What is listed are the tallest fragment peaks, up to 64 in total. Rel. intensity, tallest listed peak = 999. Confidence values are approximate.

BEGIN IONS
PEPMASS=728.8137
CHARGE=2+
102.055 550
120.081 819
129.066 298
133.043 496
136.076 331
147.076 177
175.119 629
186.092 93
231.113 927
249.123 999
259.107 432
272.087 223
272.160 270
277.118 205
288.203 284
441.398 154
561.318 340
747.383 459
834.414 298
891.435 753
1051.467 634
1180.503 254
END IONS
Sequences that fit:
1. EFEC[+57.0215]GSGEC[+57.0215]ILR, 99%
Formula: C59H93N17O22S2; Intensity explained: 74%; Backbone bonds with an ion: 8 of 11; Observed mass: 1455.613 Da; Residues whose order the peaks leave open: E1-F2, G7-E8, C9-I10
Peak assignments:
m/z 175.119: y1
m/z 288.203: y2
m/z 561.318: y4
m/z 747.383: y6
m/z 834.414: y7
m/z 891.435: y8
m/z 1051.467: y9
m/z 1180.503: y10
m/z 277.118: b2
m/z 259.107: b2-H2O
m/z 102.055: a1
m/z 249.123: a2
m/z 120.081: immonium F
m/z 133.043: immonium C(cam)

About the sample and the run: Biological source: Rattus norvegicus. Recorded for this sample: method: nanoLC-MS/MS, data-dependent acquisition, label-free. Cleavage enzyme: trypsin.